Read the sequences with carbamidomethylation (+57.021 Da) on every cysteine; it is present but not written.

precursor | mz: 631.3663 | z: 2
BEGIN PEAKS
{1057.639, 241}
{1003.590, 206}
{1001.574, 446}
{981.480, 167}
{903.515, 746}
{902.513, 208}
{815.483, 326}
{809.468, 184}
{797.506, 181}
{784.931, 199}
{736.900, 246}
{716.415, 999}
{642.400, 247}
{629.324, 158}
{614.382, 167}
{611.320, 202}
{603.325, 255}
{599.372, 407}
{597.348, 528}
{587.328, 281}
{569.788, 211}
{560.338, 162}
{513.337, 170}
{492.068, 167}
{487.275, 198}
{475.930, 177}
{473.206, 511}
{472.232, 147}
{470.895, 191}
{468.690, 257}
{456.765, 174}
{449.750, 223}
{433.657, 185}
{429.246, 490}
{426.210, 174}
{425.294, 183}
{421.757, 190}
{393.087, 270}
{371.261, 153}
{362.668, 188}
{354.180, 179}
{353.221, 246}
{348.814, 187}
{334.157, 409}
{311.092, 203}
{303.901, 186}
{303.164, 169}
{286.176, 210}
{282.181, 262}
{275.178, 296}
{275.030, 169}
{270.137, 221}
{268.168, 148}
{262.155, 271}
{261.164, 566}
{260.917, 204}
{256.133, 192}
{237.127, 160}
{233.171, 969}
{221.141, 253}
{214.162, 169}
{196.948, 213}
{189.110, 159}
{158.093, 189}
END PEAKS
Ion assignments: 158.093 [y1-NH3] | 261.164 [b2] | 262.155 [y2] | 268.168 [int(VSV-H2O)] | 286.176 [int(VSV)] | 429.246 [b4-H2O] | 472.232 [y4-H2O] | 603.325 [y5] | 716.415 [y6] | 815.483 [y7] | 902.513 [y8] | 1001.574 [y9]
Interpretation: FLVSVLIPMSR, probability 99%
PTMs: none | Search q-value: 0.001 | Protein's organism: Halobacterium salinarum | Order taken from the database: F1-L2, I7-M9, S10-R11

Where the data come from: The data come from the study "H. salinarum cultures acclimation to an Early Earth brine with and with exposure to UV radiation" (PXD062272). Sample: Halobacterium salinarum NRC-1. Sample details: strain: NRC-1; material: cell envelope extract; extract: cell envelope proteins, tryptic digest. Enzyme used for proteolysis: trypsin. Spectra from maXis.